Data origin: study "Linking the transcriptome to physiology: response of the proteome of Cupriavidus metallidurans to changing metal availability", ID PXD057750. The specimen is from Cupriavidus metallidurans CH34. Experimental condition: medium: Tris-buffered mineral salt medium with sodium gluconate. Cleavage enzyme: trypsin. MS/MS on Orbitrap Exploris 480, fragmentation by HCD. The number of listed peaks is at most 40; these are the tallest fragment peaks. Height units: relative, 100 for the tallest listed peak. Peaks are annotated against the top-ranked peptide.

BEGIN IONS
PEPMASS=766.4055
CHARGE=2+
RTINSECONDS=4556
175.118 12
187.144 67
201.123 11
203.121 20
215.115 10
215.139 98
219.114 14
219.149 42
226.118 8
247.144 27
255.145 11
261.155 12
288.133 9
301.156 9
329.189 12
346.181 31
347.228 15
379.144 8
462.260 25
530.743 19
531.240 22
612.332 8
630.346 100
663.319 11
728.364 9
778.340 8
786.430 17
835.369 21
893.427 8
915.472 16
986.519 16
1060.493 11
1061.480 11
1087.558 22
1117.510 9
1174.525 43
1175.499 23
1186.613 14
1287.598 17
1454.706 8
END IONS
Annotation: [(187.144, "a2+"), (201.123, "int(VT)"), (215.139, "b2+"), (346.181, "b3+"), (347.228, "y3+"), (462.260, "y4+"), (612.332, "y6-H2O+"), (630.346, "y6+"), (728.364, "b7-H2O+"), (786.430, "y8+"), (915.472, "y9+"), (986.519, "y10+"), (1087.558, "y11+"), (1186.613, "y12+")]
Proposed peptide: TLMVTAEGVPAN[+0.9840]SIK - very high
Formula: C66H114N16O23S | Bond coverage: 9 of 14 | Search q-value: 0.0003 | From protein: BON domain-containing protein (Rmet_3428, Q1LHS6)